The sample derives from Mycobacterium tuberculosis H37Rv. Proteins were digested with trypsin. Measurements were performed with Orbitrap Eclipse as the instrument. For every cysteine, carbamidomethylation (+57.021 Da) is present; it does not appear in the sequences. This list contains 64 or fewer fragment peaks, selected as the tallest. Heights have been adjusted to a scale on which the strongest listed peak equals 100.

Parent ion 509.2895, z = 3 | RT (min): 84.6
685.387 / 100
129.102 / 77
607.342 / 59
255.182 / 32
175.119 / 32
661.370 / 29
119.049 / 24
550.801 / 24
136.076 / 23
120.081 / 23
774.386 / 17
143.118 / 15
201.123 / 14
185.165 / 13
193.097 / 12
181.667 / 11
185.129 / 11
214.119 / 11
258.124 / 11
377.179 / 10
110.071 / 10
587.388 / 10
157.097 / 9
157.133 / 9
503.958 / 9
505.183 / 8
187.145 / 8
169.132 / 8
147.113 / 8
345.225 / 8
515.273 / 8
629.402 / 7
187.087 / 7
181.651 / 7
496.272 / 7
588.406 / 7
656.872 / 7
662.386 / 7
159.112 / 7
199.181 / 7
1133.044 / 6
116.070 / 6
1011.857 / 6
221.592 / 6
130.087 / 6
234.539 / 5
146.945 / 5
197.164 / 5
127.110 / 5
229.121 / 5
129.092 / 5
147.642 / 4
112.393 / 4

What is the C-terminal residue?
R (arginine).

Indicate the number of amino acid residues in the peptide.
14 amino acid residues.

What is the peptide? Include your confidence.
GVGVLAVRPELMER, probability 0.99

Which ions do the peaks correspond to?
a2 = 129.102, b2 = 157.097, int. LA-CO = 157.133, y1 = 175.119, int. LA = 185.129, b3 = 214.119, y8++ = 515.273, y9++ = 550.801, y10++ = 607.342, y11++ = 656.872, y12++ = 685.387, y6 = 774.386

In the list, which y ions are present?
y1, y6, y8, y9, y10, y11 and y12.

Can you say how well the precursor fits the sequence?
Theoretical m/z = 509.2888, thus error = +1.3 ppm.

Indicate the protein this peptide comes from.
Probable hercynylcysteine sulfoxide lyase (egtE, O69668), residues 222 to 235.